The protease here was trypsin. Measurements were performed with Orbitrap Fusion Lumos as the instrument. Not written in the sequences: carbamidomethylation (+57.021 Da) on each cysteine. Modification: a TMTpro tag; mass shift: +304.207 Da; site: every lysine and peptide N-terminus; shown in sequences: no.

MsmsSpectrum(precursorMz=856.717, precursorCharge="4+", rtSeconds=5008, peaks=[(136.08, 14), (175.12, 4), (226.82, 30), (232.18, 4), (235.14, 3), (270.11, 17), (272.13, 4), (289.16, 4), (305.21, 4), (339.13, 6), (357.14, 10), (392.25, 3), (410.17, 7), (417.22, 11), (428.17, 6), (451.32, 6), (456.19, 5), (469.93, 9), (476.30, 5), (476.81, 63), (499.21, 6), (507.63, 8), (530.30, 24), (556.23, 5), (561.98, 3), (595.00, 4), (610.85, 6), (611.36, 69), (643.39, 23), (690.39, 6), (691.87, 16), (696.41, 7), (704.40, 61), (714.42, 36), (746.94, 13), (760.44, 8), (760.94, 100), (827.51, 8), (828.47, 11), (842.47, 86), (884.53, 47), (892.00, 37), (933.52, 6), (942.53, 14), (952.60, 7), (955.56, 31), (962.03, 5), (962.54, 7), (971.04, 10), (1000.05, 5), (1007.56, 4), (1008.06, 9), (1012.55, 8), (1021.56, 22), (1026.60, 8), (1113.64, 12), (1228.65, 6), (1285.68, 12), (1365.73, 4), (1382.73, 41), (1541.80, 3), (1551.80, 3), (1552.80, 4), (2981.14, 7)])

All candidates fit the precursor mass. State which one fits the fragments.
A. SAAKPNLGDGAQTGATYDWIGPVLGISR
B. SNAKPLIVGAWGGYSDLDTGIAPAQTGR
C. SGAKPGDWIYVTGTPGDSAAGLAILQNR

SGAKPGDWIYVTGTPGDSAAGLAILQNR, candidate C. How many b and y ions does each candidate match? 3 for A, 2 for B and 26 for C.

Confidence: high, 99%
Identified fragments: 136.08: imm. Y, 175.12: y1, 270.11: PGD internal, 272.13: y2-17, 289.16: y2, 305.21: intact tag, 357.14: PGDS internal, 392.25: b1, 417.22: y3, 428.17: PGDSA internal, 456.19: PGDW internal, 476.81: b4^2+, 499.21: PGDSAA internal, 530.30: y4, 611.36: b7^2+, 643.39: y5, 691.87: y14^2+, 704.40: b8^2+, 714.42: y6, 760.94: b9^2+, 827.51: y7, 842.47: b10^2+, 884.53: y8, 892.00: b11^2+, 933.52: b12-18^2+, 942.53: b12^2+, 952.60: b4, 955.56: y9, 962.03: b13-18^2+, 962.54: b13-18^2+ isotope, 971.04: b13^2+, 1012.55: b14-18^2+, 1021.56: b14^2+, 1026.60: y10, 1113.64: y11, 1228.65: y12, 1285.68: y13, 1382.73: y14